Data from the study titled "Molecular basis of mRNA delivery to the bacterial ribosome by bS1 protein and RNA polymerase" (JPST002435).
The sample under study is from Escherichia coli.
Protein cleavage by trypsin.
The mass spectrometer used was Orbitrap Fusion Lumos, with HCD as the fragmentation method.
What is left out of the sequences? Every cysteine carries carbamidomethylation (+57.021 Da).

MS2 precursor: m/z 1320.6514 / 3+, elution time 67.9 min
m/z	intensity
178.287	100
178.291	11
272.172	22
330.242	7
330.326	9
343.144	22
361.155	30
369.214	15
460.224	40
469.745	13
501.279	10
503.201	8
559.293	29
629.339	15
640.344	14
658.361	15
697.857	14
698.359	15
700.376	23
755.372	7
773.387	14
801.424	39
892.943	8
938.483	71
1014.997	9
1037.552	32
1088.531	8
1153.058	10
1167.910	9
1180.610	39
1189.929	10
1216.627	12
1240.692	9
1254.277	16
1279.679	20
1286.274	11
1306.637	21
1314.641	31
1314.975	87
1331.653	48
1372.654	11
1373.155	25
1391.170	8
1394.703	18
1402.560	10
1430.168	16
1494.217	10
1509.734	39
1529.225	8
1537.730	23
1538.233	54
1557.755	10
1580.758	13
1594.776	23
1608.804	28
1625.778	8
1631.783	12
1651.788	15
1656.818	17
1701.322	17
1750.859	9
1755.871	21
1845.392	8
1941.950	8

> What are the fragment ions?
{"y(2) +PR": 272.172, "y(4) +TQ": 501.279, "y(5) +Q": 629.339, "y(6) +A": 700.376, "y(7) +T": 801.424, "y(8) +H": 938.483, "y(8)^2": 469.745, "y(9) +V": 1037.552, "y(10) +E[Methyl]": 1180.610, "y(11) +V": 1279.679, "y(11)^2": 640.344, "y(12) +D": 1394.703, "y(12)^2": 697.857, "y(13) +D": 1509.734, "y(13)^2": 755.372, "y(14) +V": 1608.804, "y(15) +F": 1755.871, "y(16) +W": 1941.950, "y(17)^2 +S": 1014.997, "y(18)^2 +F": 1088.531, "y(23)^2": 1372.654, "y(24)^2 +D": 1430.168, "y(25)^2 +K": 1494.217, "y(26)^2 +S": 1537.730, "y(28)^2 +DI": 1651.788, "y(29)^2 +V": 1701.322, "y(30)^2 +V": 1750.859, "b(3) +VTC": 361.155, "b(4) +V": 460.224, "b(5) +V": 559.293, "b(6) +V": 658.361, "b(7) +D": 773.387, "b(11)": 1216.627, "b(12) +D": 1331.653, "b(14) +PE": 1557.755, "b(15) +V": 1656.818, "b(16)^2 +Q": 892.943, "y(22)-17^2": 1306.637, "y(26)-17^2": 1529.225, "b(3)-18": 343.144, "precursor-18^3": 1314.641, "precursor-17^3": 1314.975, "y(12)^2 13C": 698.359, "y(23)^2 13C": 1373.155, "y(26)^2 13C": 1538.233}

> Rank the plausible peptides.
VTCVVVDISKDDPEVQFSWFVDDVE[Methyl]VHTAQTQPR
Assignment confidence: 90%

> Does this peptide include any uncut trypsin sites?
After K10; 1 in total.

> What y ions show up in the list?
y2, y4, y5, y6, y7, y8, y9, y10, y11, y12, y13, y14, y15, y16, y17, y18, y23, y24, y25, y26, y28, y29 and y30.

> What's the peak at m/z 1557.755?
That's b(14) at m/z 1557.755, in other words the first 14 residues (VTCVVVDISKDDPE), charge 1+.

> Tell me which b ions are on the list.
b3, b4, b5, b6, b7, b11, b12, b14, b15 and b16.